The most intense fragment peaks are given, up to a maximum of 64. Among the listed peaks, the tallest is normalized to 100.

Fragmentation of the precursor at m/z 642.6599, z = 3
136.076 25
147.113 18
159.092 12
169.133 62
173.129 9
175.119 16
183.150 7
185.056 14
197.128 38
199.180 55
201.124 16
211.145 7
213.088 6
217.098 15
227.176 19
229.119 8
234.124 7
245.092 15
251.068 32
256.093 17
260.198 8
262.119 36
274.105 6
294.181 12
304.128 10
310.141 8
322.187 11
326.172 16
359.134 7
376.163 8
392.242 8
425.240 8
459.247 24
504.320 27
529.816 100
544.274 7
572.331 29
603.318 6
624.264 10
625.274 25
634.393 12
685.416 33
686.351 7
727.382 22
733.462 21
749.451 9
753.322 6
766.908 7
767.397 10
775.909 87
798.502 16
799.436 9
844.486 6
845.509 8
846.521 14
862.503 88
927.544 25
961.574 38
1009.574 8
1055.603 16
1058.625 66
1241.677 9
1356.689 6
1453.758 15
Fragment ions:
| m/z | ion |
|---|---|
| 175.119 | y1 |
| 322.187 | y2 |
| 459.247 | y3 |
| 572.331 | y4 |
| 685.416 | y5 |
| 798.502 | y6 |
| 927.544 | y7 |
| 1055.603 | y8 |
| 1241.677 | y9 |
| 1453.758 | y11 |
| 727.382 | y11++ |
| 775.909 | y12++ |
| 262.119 | b2 |
| 376.163 | b3 |
| 766.908 | y12-H2O++ |
| 767.397 | y12-NH3++ |
| 245.092 | b2-NH3 |
| 359.134 | b3-NH3 |
| 234.124 | a2 |
| 310.141 | internal PPD |
| 753.322 | internal PPDWQE |
| 159.092 | immonium W |
Best candidate: FNNPPDWQEILLHFR, confident
Modifications: none | Molecular formula: C91H128N24O23 | Calculated monoisotopic mass: 1924.9584 Da | Intensity explained: 32% | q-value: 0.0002 | From protein: ATP-binding cassette sub-family E member 1 (pdam_00008682, A0A3M6TFV3) | Residues whose order the peaks leave open: F1-N2, P5-D6
Probable co-eluting peptide: ILPVEVNFLLK [z=2] - y1 147.113, b2 227.176, y2 260.198, y5 634.393, y6 733.462, y7 862.503, y8 961.574, y9 1058.625

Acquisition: organism=Pocillopora acuta. The sample: material: whole larvae (pool of 10); time: planula larva. The peptides result from digestion with trypsin. Spectra were recorded on Q Exactive HF using HCD fragmentation.